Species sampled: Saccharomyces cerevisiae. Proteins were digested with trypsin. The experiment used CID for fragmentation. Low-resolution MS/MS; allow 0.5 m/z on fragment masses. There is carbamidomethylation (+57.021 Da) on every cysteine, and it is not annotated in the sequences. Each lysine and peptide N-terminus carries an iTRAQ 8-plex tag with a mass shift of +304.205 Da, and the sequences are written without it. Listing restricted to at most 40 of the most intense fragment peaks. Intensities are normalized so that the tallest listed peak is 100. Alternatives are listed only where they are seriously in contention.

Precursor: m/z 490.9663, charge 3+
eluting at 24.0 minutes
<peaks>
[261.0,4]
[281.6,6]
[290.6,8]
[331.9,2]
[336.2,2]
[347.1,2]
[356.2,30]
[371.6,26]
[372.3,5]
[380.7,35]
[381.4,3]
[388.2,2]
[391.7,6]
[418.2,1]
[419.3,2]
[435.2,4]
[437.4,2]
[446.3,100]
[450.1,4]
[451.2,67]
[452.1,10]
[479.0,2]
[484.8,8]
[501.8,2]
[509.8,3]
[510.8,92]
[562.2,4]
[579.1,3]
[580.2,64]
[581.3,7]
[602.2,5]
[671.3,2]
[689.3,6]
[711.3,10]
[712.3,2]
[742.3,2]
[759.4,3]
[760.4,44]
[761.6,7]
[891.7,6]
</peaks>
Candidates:
  LLASAMEK, almost certain
Modifications: only the fixed ones; Formula: C51[13C]14H115N15[15N]2O18S; Calculated mass: 1469.8737 Da; Error: +2.3 ppm; Intensity explained: 90%; Source protein: Heat shock protein 60, mitochondrial (HSP60, P19882); Protein positions: 182-189; Precursor neutral mass: 1469.877 Da
Assignments: y(2)^2 290.6, b(4)-18^2 336.2, y(3)^2 356.2, b(5)-18^2 371.6, b(5)^2 380.7, y(4)^2 391.7, b(1) 418.2, y(5)^2 435.2, b(6)^2 446.3, y(1) 451.2, y(1) 13C 452.1, b(7)^2 510.8, y(2)-18 562.2, y(2) 580.2, y(2) 13C 581.3, b(3) 602.2, b(4)-18 671.3, b(4) 689.3, y(3) 711.3, y(3) 13C 712.3, b(5) 760.4, b(5) 13C 761.6